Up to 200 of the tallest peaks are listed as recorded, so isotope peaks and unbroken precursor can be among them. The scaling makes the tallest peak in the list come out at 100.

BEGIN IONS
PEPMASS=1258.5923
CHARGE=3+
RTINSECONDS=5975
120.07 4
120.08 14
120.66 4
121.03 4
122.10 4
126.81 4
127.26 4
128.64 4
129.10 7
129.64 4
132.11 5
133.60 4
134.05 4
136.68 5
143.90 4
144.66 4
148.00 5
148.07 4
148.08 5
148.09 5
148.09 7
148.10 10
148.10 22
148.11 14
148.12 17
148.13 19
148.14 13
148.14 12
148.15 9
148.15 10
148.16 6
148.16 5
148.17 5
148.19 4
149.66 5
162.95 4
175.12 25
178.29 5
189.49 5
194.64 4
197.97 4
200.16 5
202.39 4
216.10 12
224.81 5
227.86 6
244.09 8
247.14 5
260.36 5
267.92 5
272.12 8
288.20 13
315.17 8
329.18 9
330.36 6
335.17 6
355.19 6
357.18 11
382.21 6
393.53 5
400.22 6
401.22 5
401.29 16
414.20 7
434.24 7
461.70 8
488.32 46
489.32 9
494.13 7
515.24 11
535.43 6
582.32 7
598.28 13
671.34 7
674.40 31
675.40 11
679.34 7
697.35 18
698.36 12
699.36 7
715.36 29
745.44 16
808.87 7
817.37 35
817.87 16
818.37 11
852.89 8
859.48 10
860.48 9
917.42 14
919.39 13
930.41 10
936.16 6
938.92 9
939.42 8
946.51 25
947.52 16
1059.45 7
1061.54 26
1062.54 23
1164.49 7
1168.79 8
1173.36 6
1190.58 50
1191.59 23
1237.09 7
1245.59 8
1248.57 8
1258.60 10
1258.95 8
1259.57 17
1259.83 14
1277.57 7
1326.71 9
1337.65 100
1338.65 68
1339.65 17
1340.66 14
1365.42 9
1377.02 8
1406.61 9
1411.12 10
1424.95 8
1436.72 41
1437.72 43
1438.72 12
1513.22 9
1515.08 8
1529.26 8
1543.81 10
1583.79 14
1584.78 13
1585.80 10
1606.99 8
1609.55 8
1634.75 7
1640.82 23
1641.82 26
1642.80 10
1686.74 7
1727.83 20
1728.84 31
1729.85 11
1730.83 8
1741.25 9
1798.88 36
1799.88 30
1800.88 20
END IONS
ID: TGGLADTVSDC(+57.02)SLENLADGVASGFVFEDSNAWSLLR
Match probability: 0.99
Mods: carbamidomethylation on C11
Chemical formula: C162H249N43O59S
Calculated monoisotopic mass: 3772.7526 Da
Precursor mass error: +0.6 ppm
Intensity explained: 61%
Bonds covered: 25 of 35
Source protein: Glycogen synthase (glgA, P0A6V0)
Order not shown by the fragments: T1-G3, T7-V8, S9-D10, C11-S12, N15-V20
Peak identities: 120.08 -> imm(F); 175.12 -> y1; 216.10 -> b3; 244.09 -> int EN; 247.14 -> int FV; 272.12 -> int DGV; 288.20 -> y2; 315.17 -> int GVAS; 329.18 -> b4; 357.18 -> int LEN; 382.21 -> b5-H2O; 400.22 -> b5; 401.29 -> y3; 414.20 -> int NLAD; 488.32 -> y4; 489.32 -> y4+i; 515.24 -> b6; 598.28 -> b7-H2O; 674.40 -> y5; 675.40 -> y5+i; 697.35 -> b8-H2O; 698.36 -> b8-H2O+i; 699.36 -> b8-H2O+2i; 715.36 -> b8; 745.44 -> y6; 859.48 -> y7; 860.48 -> y7+i; 917.42 -> b10; 946.51 -> y8; 947.52 -> y8+i; 1059.45 -> b11-H2O; 1061.54 -> y9; 1062.54 -> y9+i; 1164.49 -> b12; 1190.58 -> y10; 1191.59 -> y10+i; 1277.57 -> b13; 1337.65 -> y11; 1338.65 -> y11+i; 1339.65 -> y11+2i; 1340.66 -> y11+3i; 1406.61 -> b14; 1436.72 -> y12; 1437.72 -> y12+i; 1438.72 -> y12+2i; 1583.79 -> y13; 1584.78 -> y13+i; 1585.80 -> y13+2i; 1640.82 -> y14; 1641.82 -> y14+i; 1686.74 -> b17-H2O; 1727.83 -> y15; 1728.84 -> y15+i; 1729.85 -> y15+2i; 1798.88 -> y16; 1799.88 -> y16+i; 1800.88 -> y16+2i

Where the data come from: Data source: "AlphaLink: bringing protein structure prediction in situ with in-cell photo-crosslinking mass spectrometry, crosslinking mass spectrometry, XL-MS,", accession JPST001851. Biological source: Escherichia coli. Sample conditions: run type: fraction series; strain: K12; material: cells; treatment: photo-leucine labelling and in-cell UV crosslinking; dose: 0.75 mM photo-leucine; time: 22 h growth; medium: M9 minimal medium with 0.2% glucose; extract: membrane fraction, crosslinked peptides enriched by SCX and SEC; fraction: SCX20_SEC6. Proteins were subjected to digestion with trypsin. The data come from Orbitrap Fusion Lumos.